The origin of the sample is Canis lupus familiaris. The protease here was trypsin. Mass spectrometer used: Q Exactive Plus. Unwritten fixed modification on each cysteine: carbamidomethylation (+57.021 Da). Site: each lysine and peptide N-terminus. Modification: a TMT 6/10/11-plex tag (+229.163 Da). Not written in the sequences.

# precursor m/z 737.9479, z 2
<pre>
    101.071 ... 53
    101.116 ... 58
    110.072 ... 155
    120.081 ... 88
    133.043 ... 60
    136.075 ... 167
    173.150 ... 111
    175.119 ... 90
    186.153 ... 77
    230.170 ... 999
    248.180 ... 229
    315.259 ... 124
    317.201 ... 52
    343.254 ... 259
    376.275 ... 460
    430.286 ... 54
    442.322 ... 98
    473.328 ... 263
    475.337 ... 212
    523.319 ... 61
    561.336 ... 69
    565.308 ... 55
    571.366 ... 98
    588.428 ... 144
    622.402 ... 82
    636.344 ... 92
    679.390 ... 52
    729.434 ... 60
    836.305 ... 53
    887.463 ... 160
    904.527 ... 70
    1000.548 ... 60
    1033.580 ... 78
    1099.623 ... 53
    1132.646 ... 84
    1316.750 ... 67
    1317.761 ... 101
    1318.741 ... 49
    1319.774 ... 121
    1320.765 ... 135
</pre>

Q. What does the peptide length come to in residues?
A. 10 amino acid residues.

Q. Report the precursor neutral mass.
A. Neutral mass = 2 × (m/z − 1.00728) = 1473.881 Da.

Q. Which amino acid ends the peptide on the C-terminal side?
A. Lysine, K.

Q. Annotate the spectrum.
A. 376.275: y_1, 475.337: y_2, 588.428: y_3, 904.527: y_7, 1033.580: y_8, 1132.646: y_9, 343.254: b_1, 442.322: b_2, 571.366: b_3, 887.463: b_7, 1000.548: b_8, 1099.623: b_9, 315.259: a_1, 729.434: prec-NH3^2, 230.170: whole tag

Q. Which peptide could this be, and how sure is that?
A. LVESGGDLVK (99%)